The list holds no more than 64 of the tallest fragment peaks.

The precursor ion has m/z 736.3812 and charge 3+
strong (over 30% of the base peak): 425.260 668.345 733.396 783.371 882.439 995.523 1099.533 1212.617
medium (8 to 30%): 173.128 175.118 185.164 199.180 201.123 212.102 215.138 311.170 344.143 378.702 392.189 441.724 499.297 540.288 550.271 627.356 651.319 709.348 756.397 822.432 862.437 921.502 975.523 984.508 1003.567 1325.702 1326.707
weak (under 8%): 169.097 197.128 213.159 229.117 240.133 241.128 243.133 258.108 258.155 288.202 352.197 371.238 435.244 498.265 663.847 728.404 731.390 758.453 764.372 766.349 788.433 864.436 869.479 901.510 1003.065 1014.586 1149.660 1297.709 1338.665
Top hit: TRLQQELDDLLVDQDHLR
Confidence: 90%
Formula: C93H155N29O33 | Intensity explained: 74% | Bond coverage: 16 of 17 | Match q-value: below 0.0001 | Taxon: Sparus aurata | Measured neutral mass: 2206.122 Da | Residues the ladder does not order: T1-R2
Fragment matches: 1099.533 = b9 | 882.439 = y7 | 783.371 = y6 | 1212.617 = b10 | 995.523 = y8 | 668.345 = y5 | 425.260 = y3 | 756.397 = b6 | 175.118 = y1 | 550.271 = b9^2 | 627.356 = b5 | 499.297 = b4 | 1325.702 = b11 | 1326.707 = b11+i | 185.164 = LV-CO internal | 201.123 = LD-CO internal | 392.189 = y6^2 | 984.508 = b8 | 540.288 = y4 | 441.724 = y7^2 | 651.319 = y5-NH3 | 378.702 = b6^2 | 344.143 = LDD internal | 215.138 = EL-CO internal | 229.117 = LD internal | 288.202 = y2 | 243.133 = EL internal | 258.155 = b2 | 498.265 = y8^2 | 869.479 = b7 | 213.159 = LV internal | 1338.665 = y11 | 241.128 = b2-NH3 | 435.244 = b7^2 | 1297.709 = a11 | 864.436 = y7-H2O | 371.238 = b3 | 258.108 = QE internal | 766.349 = y6-NH3 | 728.404 = a6

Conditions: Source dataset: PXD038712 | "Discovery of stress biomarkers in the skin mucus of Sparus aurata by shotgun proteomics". Sample source (organism): Sparus aurata. Digestion enzyme: trypsin. MS used: Q Exactive.